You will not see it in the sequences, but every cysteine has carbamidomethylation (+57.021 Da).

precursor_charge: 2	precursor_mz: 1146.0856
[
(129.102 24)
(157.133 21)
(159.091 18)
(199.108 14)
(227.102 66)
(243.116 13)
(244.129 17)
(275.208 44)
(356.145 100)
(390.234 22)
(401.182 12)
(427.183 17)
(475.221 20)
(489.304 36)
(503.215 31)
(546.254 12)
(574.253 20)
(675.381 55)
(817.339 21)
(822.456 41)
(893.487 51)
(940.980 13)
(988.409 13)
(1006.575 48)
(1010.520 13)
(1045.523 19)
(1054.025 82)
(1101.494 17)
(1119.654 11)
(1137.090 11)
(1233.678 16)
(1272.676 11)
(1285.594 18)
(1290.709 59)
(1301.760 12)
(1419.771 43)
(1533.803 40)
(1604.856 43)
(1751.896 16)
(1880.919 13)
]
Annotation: 275.208 y2; 390.234 y3; 489.304 y4; 675.381 y5; 822.456 y6; 893.487 y7; 1006.575 y8; 1119.654 y9; 1233.678 y10; 1290.709 y11; 1419.771 y12; 1533.803 y13; 1604.856 y14; 1751.896 y15; 1880.919 y16; 940.980 y16++; 1054.025 y18++; 1285.594 b12; 129.102 y1-H2O; 1045.523 y18-NH3++; 157.133 a2; 1137.090 prec-H2O++; 199.108 internal PE-CO; 227.102 internal PE; 244.129 internal DK; 356.145 internal PEE; 401.182 internal WVD; 503.215 internal PEEF; 574.253 internal PEEFA; 159.091 W immonium
Leading candidate: ALPEEFANEGNIIAFWVDKK (prob. 99%)
Molecular formula: C107H159N25O31 | Theoretical neutral mass: 2290.1634 Da | Mass error: -2.9 ppm | Matched intensity: 87% | Measured neutral mass: 2290.157 Da | Order not fixed by the main ion series: A1-L2, P3-E4

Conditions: Sample details: run type: standard. Spectra were acquired by HCD fragmentation. Origin: chemical peptide synthesis.